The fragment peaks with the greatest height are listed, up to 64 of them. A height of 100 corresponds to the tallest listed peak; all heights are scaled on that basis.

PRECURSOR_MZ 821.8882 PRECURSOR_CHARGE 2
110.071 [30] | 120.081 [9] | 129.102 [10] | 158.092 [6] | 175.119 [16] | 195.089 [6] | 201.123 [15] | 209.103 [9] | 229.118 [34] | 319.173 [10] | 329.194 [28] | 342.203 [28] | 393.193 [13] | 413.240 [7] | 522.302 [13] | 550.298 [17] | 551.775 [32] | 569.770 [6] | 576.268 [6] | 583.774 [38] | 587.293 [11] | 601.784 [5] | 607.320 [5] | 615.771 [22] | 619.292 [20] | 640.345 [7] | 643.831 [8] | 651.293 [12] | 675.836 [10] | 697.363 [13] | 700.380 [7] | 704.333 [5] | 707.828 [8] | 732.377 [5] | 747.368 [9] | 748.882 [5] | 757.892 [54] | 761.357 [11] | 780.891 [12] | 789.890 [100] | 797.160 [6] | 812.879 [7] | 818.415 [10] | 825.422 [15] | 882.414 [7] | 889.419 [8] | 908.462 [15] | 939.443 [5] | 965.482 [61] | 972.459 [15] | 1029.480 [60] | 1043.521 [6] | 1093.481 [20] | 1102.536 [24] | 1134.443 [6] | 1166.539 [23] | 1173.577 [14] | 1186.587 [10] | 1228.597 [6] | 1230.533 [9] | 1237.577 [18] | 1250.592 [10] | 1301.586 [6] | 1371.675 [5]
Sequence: DLLAHGM[Oxidation]QGPVDAM[Oxidation]R
Conf.: 99%
Chemical formula: C67H111N21O23S2
Precursor mass error: +0.9 ppm
Cleavages seen: 10 of 14
Source protein: Carrier superfamily protein (TGME49_208560, S8FC35)
Neutral mass: 1641.762 Da
Stretches of unproven order: D1-L2, P10-D12, A13-M14
Assigned peaks:
* 110.071 = immonium H
* 158.092 = y1-NH3
* 175.119 = y1
* 201.123 = a2
* 229.118 = b2
* 329.194 = y3-CH4SO
* 342.203 = b3
* 393.193 = y3
* 413.240 = b4
* 522.302 = a5
* 550.298 = b5
* 583.774 = y11-CH4SO++
* 607.320 = b6
* 615.771 = y11++
* 619.292 = y12-CH4SO++
* 640.345 = y6-CH4SO
* 651.293 = y12++
* 675.836 = y13-CH4SO++
* 697.363 = y7-CH4SO
* 704.333 = y6
* 707.828 = y13++
* 761.357 = y7
* 789.890 = p-CH4SO++
* 812.879 = p-H2O++
* 818.415 = b8-CH4SO
* 825.422 = y8-CH4SO
* 882.414 = b8
* 889.419 = y8
* 939.443 = b9
* 972.459 = y9-CH4SO
* 1029.480 = y10-CH4SO
* 1093.481 = y10
* 1166.539 = y11-CH4SO
* 1186.587 = b12-CH4SO
* 1230.533 = y11
* 1237.577 = y12-CH4SO
* 1250.592 = b12
* 1301.586 = y12

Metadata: In terms of species, the sample is from Toxoplasma gondii ME49. Experimental condition: strain: ME49; extract: in-gel tryptic digest. Peptides were generated by digestion with trypsin. The instrument used was Orbitrap Eclipse.